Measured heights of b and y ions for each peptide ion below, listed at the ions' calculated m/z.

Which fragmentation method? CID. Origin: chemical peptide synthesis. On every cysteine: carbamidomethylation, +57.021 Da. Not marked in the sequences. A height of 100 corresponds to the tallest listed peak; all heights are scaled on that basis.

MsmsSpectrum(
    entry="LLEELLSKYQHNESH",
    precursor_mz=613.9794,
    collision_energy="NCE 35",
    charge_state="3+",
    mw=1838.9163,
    mass=[227.175,243.109,312.130,356.218,372.151,457.691,463.781,485.261,486.194,521.739,545.313,565.255,598.345,621.797,678.339,711.429,734.893,742.860,751.312,798.461,799.415,807.381,863.923,914.375,1042.470,1129.502],
    intensity=[6,3,1,4,2,2,1,4,2,1,2,17,5,3,15,6,5,26,1,37,19,100,15,1,2,2],
    annotation=["b2","y2","y5 2+","b3","y3","y7 2+","b8 2+","b4","y4","y8 2+","b9 2+","y9 2+","b5","y10 2+","y11 2+","b6","b12 2+","y12 2+","y6","b7","b13 2+","y13 2+","y14 2+","y7","y8","y9"]
)

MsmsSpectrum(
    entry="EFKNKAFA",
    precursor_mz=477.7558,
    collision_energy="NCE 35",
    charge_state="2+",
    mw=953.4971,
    mass=[237.123,260.132,275.653,277.118,308.160,339.700,359.698,405.213,413.235,433.232,436.255,519.256,550.298,647.351,678.393,718.388,825.462],
    intensity=[24,2,3,5,4,17,2,3,100,42,8,1,23,6,19,8,1],
    annotation=["y2","b4 2+","y5 2+","b2","y3","y6 2+","b6 2+","b3","y7 2+","b7 2+","y4","b4","y5","b5","y6","b6","y7"]
)

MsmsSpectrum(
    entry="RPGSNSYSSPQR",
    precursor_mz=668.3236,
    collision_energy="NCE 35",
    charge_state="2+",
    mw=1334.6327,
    mass=[254.161,398.215,400.230,487.262,512.258,513.236,574.294,581.268,590.273,599.290,737.358,762.353,824.390,849.385,936.417,938.433,1082.486,1161.528,1179.539],
    intensity=[19,6,19,12,6,25,12,12,25,12,12,31,50,25,100,6,38,56,75],
    annotation=["b2","b4","y3","y4","b5","y9 2+","y5","b11 2+","y11 2+","b6","y6","b7","y7","b8","b9","y8","y10","b11","y11"]
)

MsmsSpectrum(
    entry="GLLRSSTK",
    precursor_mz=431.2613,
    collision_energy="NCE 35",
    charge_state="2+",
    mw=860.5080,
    mass=[147.113,171.113,211.616,248.160,264.169,284.197,335.193,346.208,358.208,402.751,422.225,440.298,527.330,578.326,614.362,691.410,715.410],
    intensity=[12,5,1,5,1,4,5,13,3,33,100,7,5,9,13,22,55],
    annotation=["y1","b2","y4 2+","y2","b5 2+","b3","y3","y6 2+","b7 2+","y7 2+","y4","b4","b5","y5","b6","y6","b7"]
)